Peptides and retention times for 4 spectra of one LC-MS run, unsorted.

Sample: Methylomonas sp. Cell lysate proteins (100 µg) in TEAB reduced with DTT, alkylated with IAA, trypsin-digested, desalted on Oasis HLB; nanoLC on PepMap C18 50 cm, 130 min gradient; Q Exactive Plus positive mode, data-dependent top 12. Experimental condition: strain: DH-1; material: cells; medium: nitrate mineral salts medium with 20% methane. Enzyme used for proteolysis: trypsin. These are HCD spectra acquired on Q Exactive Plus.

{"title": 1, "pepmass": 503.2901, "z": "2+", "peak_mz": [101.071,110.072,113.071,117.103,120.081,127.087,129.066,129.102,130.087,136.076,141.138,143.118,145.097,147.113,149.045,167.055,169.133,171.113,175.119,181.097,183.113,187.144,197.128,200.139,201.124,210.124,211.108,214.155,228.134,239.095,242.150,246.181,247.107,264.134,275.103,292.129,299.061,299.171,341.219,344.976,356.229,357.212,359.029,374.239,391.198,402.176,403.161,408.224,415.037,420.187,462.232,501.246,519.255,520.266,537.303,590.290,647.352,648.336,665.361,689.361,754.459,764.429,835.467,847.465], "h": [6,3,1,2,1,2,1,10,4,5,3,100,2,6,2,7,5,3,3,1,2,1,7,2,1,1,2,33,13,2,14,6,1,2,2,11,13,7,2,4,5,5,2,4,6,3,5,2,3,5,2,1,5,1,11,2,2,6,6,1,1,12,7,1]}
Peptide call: (cam)-LAVQYQVK
ID confidence: highly likely
Peaks accounted for:
101.071	Imm-Q
129.102	y1-H2O
130.087	y1-NH3
136.076	Imm-Y
143.118	a1
147.113	y1
171.113	b1
200.139	internal VQ-CO
214.155	a2
228.134	internal VQ
242.150	b2
246.181	y2
264.134	internal QY-CO
292.129	internal QY
299.171	internal AVQ
341.219	b3
356.229	y3-H2O
357.212	y3-NH3
374.239	y3
391.198	internal VQY
420.187	internal QYQ
462.232	internal AVQY
519.255	internal VQYQ
537.303	y4
648.336	y5-NH3
665.361	y5
764.429	y6
835.467	y7
tR = 19.7 min

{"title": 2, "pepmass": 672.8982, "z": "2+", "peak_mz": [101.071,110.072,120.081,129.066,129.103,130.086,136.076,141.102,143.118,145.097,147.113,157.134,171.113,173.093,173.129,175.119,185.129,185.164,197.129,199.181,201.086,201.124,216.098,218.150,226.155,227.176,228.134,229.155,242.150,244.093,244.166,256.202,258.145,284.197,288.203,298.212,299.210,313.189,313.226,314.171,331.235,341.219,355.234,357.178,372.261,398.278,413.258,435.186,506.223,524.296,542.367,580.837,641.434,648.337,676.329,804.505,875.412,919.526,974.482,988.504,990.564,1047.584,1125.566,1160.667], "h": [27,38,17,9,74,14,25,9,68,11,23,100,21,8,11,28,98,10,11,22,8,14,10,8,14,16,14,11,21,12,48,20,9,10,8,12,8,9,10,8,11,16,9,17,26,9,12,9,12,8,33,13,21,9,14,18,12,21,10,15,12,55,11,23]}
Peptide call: ALLGADYVGLKPK
ID confidence: almost certain
Peaks accounted for:
101.071	internal GA-CO
129.066	internal GA
129.103	y1-H2O
130.086	y1-NH3
136.076	Imm-Y
143.118	internal LG-CO
147.113	y1
157.134	a2
171.113	internal LG
185.129	b2
199.181	internal LL-CO
226.155	y2-H2O
227.176	internal LL
242.150	internal LGA
244.093	internal GAD
244.166	y2
284.197	internal LLG
298.212	b3
299.210	internal GLK
355.234	b4
357.178	internal LGAD
372.261	y3
398.278	internal VGLK
435.186	internal DYVG
524.296	y10^2+
542.367	y5
580.837	y11^2+
641.434	y6
804.505	y7
919.526	y8
990.564	y9
1047.584	y10
1160.667	y11
tR = 29.9 min

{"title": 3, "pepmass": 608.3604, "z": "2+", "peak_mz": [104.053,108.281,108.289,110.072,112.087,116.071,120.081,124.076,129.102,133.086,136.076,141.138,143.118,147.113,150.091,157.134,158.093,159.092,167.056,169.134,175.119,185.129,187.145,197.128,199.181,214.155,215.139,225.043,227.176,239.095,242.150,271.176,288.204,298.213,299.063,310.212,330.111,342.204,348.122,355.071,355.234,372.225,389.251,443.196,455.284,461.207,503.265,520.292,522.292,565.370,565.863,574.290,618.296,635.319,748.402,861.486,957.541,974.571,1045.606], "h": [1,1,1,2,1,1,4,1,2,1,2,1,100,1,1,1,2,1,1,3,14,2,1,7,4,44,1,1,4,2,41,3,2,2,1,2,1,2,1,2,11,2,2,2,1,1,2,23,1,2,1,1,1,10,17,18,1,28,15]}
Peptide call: (cam)-IALLLDMTLR
ID confidence: highly likely
Peaks accounted for:
104.053	Imm-M
112.087	Imm-R-NH3
143.118	a1
157.134	internal AL-CO
158.093	y1-NH3
175.119	y1
185.129	internal AL
187.145	internal TL-CO
197.128	internal TL-H2O
199.181	internal LL-CO
214.155	a2
215.139	internal TL
227.176	internal LL
242.150	b2
271.176	y2-NH3
288.204	y2
298.213	internal ALL
330.111	internal DMT-H2O
342.204	internal LLD
348.122	internal DMT
355.234	b3
372.225	y3-NH3
389.251	y3
455.284	internal LLLD
461.207	internal LDMT
503.265	y4-NH3
520.292	y4
618.296	y5-NH3
635.319	y5
748.402	y6
861.486	y7
957.541	y8-NH3
974.571	y8
1045.606	y9
tR = 50.6 min

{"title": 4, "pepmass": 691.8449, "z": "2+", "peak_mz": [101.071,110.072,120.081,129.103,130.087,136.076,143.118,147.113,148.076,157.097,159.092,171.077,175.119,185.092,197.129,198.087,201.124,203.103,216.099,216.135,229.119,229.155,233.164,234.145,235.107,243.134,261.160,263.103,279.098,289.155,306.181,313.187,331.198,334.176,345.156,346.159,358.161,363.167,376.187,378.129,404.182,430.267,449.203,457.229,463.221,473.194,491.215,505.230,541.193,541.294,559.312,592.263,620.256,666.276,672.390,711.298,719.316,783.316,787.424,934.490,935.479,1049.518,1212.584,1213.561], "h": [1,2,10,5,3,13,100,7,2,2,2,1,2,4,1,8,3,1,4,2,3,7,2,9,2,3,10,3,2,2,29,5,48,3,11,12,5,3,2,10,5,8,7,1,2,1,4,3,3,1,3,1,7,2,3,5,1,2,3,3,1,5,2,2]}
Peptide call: (cam)-LYDFDIEVPSK
ID confidence: highly likely
Peaks accounted for:
120.081	Imm-F
129.103	y1-H2O
130.087	y1-NH3
136.076	Imm-Y
143.118	a1
147.113	y1
157.097	internal PS-CO
185.092	internal PS
197.129	internal VP
201.124	internal DI-CO
216.135	y2-H2O
229.119	internal DI
234.145	y2
235.107	internal DF-CO
243.134	internal IE
263.103	internal DF
279.098	internal YD
306.181	a2
313.187	y3-H2O
331.198	y3
334.176	b2
358.161	internal DIE
376.187	internal FDI
378.129	internal DFD
430.267	y4
449.203	b3
457.229	internal DIEV
491.215	internal DFDI
505.230	internal FDIE
541.193	internal YDFD
541.294	y5-H2O
559.312	y5
672.390	y6
711.298	b5
787.424	y7
934.490	y8
1049.518	y9
1212.584	y10
tR = 36.9 min